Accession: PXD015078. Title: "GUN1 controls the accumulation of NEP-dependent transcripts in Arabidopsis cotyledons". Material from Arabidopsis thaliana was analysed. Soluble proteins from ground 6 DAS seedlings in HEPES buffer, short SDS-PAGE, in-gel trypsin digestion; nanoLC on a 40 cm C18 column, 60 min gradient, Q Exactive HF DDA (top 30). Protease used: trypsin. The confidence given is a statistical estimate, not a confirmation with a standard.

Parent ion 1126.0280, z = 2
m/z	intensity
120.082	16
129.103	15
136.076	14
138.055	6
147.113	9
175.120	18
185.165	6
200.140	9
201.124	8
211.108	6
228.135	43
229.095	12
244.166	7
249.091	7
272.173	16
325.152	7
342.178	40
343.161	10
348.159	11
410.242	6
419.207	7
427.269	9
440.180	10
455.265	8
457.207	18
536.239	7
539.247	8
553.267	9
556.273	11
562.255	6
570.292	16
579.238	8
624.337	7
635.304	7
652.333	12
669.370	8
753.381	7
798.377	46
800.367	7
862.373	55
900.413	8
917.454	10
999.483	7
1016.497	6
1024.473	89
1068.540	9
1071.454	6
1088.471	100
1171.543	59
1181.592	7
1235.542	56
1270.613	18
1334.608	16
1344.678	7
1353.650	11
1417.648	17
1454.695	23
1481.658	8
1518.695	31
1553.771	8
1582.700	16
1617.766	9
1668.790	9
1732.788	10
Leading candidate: INNLDVTM(+15.99)VFPEPWC(+57.02)M(+15.99)PR
Probability: 0.99
Next best: none
Calculated monoisotopic mass: 2250.0272 Da
Mass error: +6.3 ppm
Explained intensity: 81%
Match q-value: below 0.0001
Observed mass: 2250.041 Da
Residues the ladder does not order: I1-N2, P11-E12, P13-W14
Assigned peaks:
120.082	16	immonium F
129.103	15	none
136.076	14	none
138.055	6	none
147.113	9	none
175.120	18	y1
185.165	6	none
200.140	9	a2
201.124	8	int VT
211.108	6	b2-NH3
228.135	43	b2
229.095	12	int NN
244.166	7	none
249.091	7	int TM(+15.99)
272.173	16	y2
325.152	7	b3-NH3
342.178	40	b3
343.161	10	int NLD
348.159	11	int VTM(+15.99)
410.242	6	none
419.207	7	y3
427.269	9	a4
440.180	10	none
455.265	8	b4
457.207	18	int NNLD
536.239	7	none
539.247	8	none
553.267	9	b5-NH3
556.273	11	none
562.255	6	none
570.292	16	b5
579.238	8	y4
624.337	7	none
635.304	7	none
652.333	12	b6-NH3
669.370	8	b6
753.381	7	b7-NH3
798.377	46	y6-CH4SO
800.367	7	none
862.373	55	y6
900.413	8	b8-NH3
917.454	10	b8
999.483	7	b9-NH3
1016.497	6	b9
1024.473	89	y8-CH4SO
1068.540	9	none
1071.454	6	y8-NH3
1088.471	100	y8
1171.543	59	y9-CH4SO
1181.592	7	none
1235.542	56	y9
1270.613	18	y10-CH4SO
1334.608	16	y10
1344.678	7	none
1353.650	11	none
1417.648	17	y11-CH4SO
1454.695	23	none
1481.658	8	y11
1518.695	31	y12-CH4SO
1553.771	8	none
1582.700	16	y12
1617.766	9	y13-CH4SO
1668.790	9	none
1732.788	10	y14-CH4SO